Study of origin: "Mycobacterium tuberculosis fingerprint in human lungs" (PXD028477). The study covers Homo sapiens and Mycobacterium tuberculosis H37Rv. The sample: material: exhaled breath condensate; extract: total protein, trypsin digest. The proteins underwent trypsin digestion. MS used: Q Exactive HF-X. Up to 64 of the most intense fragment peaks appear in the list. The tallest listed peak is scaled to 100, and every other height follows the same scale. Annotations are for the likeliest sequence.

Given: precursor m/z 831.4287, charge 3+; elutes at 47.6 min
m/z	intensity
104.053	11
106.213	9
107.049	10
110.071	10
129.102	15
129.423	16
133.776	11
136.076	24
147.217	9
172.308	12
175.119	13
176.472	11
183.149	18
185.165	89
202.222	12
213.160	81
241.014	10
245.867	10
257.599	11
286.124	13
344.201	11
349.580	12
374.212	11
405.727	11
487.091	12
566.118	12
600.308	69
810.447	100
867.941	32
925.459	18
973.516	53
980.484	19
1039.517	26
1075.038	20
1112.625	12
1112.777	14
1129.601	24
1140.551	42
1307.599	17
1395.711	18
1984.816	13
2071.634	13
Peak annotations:
175.12 y(1)+ +R
374.21 y(3)+ +AQ
600.31 y(5)+ +PE
810.45 y(7)+ +PL
405.73 y(7)++
973.52 y(8)+ +Y
1129.60 y(10)+ +GV
1395.71 y(12)+ +HE
867.94 y(15)++ +PIE
1039.52 y(18)++ +TQN
1075.04 y(19)++ +A
1140.55 y(20)++ +M
213.16 b(2)+ +LV
344.20 b(3)+ +M
980.48 y(17)-NH3++
185.17 a(2)+
104.05 immonium M
110.07 immonium H
136.08 immonium Y
Leading candidate: LVMATQNPIEHEGVYPLPEAQR - confident
Modified residues: none
Theoretical neutral mass: 2491.2529 Da
Error: +4.5 ppm
Intensity explained: 70%
Bond coverage: 11 of 21
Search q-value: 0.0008
Source protein: Chaperone MoxR1 (moxR1, Q79FN7)
Cleavage: one end was not made by the enzyme